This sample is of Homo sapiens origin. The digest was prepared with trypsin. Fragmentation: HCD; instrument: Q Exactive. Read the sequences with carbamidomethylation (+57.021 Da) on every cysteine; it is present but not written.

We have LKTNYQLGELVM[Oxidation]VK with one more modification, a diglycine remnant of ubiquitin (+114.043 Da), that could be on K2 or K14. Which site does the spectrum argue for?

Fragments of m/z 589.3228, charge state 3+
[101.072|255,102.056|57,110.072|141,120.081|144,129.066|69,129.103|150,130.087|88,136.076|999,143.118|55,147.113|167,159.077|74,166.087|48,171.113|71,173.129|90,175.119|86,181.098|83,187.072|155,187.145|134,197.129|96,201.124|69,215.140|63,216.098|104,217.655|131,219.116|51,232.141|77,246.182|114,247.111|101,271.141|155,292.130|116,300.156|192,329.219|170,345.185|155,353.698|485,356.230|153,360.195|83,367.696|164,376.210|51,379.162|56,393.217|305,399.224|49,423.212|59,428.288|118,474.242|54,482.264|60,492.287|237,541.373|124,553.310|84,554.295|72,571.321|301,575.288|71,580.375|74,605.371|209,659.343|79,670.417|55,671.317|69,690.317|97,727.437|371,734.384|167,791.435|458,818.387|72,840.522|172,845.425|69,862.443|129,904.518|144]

ion(s): y3 at 393.217, b4 at 571.321 and y7 at 791.435 | fits: K2 | does not fit: K14. It is on K2, making the peptide LK[GG]TNYQLGELVM[Oxidation]VK.

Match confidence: firm, 99%
Identified fragments: 101.072 is imm. Q, 102.056 is imm. E, 129.103 is y1-H2O, 130.087 is y1-NH3, 136.076 is imm. Y, 143.118 is LG-CO internal, 147.113 is y1, 159.077 is GE-CO internal, 171.113 is LG internal, 187.072 is GE internal, 216.098 is TN internal, 219.116 is VM[Oxidation]-CO internal, 246.182 is y2, 247.111 is VM[Oxidation] internal, 292.130 is YQ internal, 300.156 is LGE internal, 329.219 is y3-CH4SO, 356.230 is b2, 360.195 is LVM[Oxidation] internal, 367.696 is b5++, 379.162 is TNY internal, 393.217 is y3, 399.224 is GELV internal, 423.212 is b6-NH3++, 428.288 is y4-CH4SO, 492.287 is y4, 541.373 is y5-CH4SO, 553.310 is b4-H2O, 554.295 is b4-NH3, 571.321 is b4, 605.371 is y5, 670.417 is y6-CH4SO, 727.437 is y7-CH4SO, 734.384 is b5, 791.435 is y7, 840.522 is y8-CH4SO, 845.425 is b6-NH3, 862.443 is b6, 904.518 is y8
Further peaks fit a co-eluting peptide: DVHTFAFIM[Oxidation]DTGNQR [z=3] - 175.119 is y1, 474.242 is y4, 575.288 is y5, 671.317 is b6, 690.317 is y6, 818.387 is b7